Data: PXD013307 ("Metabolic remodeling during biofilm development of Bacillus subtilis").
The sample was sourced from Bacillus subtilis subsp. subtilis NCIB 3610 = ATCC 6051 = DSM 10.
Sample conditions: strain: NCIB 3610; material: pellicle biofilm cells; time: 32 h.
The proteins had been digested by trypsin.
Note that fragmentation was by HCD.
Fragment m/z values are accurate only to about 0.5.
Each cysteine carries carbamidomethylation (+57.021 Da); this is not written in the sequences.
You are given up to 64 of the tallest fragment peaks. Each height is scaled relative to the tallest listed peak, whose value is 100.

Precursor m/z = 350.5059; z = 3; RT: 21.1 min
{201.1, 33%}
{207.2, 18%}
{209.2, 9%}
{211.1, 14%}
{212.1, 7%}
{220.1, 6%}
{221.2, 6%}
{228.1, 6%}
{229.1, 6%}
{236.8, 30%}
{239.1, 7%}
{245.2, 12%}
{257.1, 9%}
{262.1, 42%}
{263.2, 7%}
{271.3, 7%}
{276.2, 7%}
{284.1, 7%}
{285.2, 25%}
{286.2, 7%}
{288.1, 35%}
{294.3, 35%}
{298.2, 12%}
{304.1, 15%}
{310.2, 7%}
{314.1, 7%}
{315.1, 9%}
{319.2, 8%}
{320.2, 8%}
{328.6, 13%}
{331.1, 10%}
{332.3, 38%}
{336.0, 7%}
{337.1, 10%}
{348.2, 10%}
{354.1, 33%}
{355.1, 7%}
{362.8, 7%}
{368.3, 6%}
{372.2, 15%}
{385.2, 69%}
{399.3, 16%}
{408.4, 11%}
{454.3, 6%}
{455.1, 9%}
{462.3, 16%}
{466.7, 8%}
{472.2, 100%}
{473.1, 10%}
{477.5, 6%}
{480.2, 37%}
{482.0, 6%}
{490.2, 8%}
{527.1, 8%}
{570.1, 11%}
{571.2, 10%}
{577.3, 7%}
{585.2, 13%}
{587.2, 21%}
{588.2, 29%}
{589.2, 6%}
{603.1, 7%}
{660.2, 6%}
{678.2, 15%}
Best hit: SFHTDLSSR (confidence 99%)
PTMs: none
Calculated mass: 1048.4938 Da
Share of listed intensity explained: 21%
Bonds covered: 5 of 8
Species: Bacillus subtilis
Peak identities:
m/z 207.2: a2
m/z 245.2: y2-17
m/z 262.1: y2
m/z 354.1: b3-18
m/z 355.1: b3-18 13C
m/z 372.2: b3
m/z 408.4: y7^2
m/z 462.3: y4
m/z 577.3: y5
m/z 588.2: b5
m/z 589.2: b5 13C
m/z 678.2: y6